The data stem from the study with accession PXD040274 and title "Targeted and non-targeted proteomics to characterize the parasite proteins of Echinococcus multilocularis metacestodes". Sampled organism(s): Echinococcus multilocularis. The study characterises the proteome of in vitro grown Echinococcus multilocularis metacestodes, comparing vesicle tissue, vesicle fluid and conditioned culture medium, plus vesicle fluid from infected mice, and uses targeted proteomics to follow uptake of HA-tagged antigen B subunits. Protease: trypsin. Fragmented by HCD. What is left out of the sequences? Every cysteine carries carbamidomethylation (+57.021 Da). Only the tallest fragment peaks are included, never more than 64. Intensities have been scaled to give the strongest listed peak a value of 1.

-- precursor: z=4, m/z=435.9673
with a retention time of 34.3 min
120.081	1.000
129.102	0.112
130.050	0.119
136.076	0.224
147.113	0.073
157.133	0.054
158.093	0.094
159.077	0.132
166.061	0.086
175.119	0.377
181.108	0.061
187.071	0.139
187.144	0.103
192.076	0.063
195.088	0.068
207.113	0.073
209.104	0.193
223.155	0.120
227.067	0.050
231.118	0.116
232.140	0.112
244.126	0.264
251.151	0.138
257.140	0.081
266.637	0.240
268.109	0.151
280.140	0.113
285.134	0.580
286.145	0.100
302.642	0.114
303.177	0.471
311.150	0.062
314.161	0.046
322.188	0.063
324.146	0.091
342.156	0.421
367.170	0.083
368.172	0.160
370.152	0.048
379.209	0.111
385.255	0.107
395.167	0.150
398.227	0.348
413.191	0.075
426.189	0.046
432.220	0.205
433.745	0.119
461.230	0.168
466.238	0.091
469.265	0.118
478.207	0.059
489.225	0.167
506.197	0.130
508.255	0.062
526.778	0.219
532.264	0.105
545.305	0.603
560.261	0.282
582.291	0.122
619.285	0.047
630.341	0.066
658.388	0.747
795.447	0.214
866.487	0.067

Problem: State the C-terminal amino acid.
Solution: R, arginine.

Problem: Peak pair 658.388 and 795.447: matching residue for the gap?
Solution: Peak-to-peak difference 137.059; matches histidine (H), residue mass 137.059.

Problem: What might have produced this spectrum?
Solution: FHGFAEDAAHLLEQR, secure

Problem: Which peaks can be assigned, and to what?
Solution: 120.081 is immonium F; 158.093 is y1-NH3; 159.077 is DA-CO internal; 175.119 is y1; 181.108 is AH-CO internal; 187.071 is DA internal; 195.088 is HG internal; 209.104 is AH internal; 223.155 is HL-CO internal; 251.151 is HL internal; 257.140 is a2; 280.140 is AAH internal; 285.134 is b2; 303.177 is y2; 314.161 is a3; 322.188 is AHL internal; 324.146 is b3-H2O; 342.156 is b3; 395.167 is DAAH internal; 398.227 is y6^2; 413.191 is HGFA internal; 432.220 is y3; 433.745 is y7^2; 461.230 is a4; 469.265 is y8^2; 489.225 is b4; 526.778 is y9^2; 532.264 is a5; 545.305 is y4; 560.261 is b5; 582.291 is y10-H2O^2; 658.388 is y5; 795.447 is y6; 866.487 is y7